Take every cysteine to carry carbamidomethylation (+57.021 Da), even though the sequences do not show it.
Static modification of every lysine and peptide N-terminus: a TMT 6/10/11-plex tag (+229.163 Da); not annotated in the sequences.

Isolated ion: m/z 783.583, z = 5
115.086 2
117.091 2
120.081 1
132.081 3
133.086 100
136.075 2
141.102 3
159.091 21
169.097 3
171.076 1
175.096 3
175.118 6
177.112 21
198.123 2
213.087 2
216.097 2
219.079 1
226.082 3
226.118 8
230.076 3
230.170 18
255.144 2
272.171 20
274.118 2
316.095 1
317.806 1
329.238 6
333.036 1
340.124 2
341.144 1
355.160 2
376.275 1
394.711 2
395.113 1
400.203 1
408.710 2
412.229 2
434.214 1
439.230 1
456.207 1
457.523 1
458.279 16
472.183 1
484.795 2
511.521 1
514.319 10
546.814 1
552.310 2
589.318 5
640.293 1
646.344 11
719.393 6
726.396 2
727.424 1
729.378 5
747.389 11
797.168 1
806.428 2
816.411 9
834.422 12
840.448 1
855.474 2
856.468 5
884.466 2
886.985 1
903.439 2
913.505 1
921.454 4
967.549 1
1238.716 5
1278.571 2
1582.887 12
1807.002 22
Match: VEMGTSSQNDVDMSWIPQETLNQINKAS[Phospho]PR
Posterior probability: 0.99
Other candidates: none found
Modifications: phosphorylation on S28; Chemical formula: C157[13C]8H268N43[15N]2O58PS2; Explained intensity: 46%; Measured neutral mass: 3912.879 Da; Order not fixed by the main ion series: Q8-D10, V11-S28
Annotated peaks: 159.09 -> immonium W, 175.12 -> y1, 230.17 -> whole tag, 255.14 -> y2-NH3, 272.17 -> y2, 329.24 -> b1, 355.16 -> internal-PQE, 412.23 -> y4-H3PO4, 456.21 -> internal-PQET, 458.28 -> b2, 589.32 -> b3, 646.34 -> b4, 719.39 -> a5, 729.38 -> b5-H2O, 747.39 -> b5, 806.43 -> a6, 816.41 -> b6-H2O, 834.42 -> b6, 855.47 -> y13-H3PO4++, 903.44 -> b7-H2O, 921.45 -> b7, 1238.72 -> y9-H3PO4, 1278.57 -> b10, 1807.00 -> y14-H3PO4

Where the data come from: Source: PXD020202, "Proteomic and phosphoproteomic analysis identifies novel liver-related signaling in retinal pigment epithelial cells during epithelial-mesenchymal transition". This sample is of Homo sapiens origin. Experimental condition: strain: hiPSC-derived retinal pigment epithelium (from IMR-90 fibroblast iPSCs); material: cells. Protease used: trypsin. Which instrument? Q Exactive. Peaks come from MaxQuant's processed lists, in which most multiply charged fragments are given as 1+.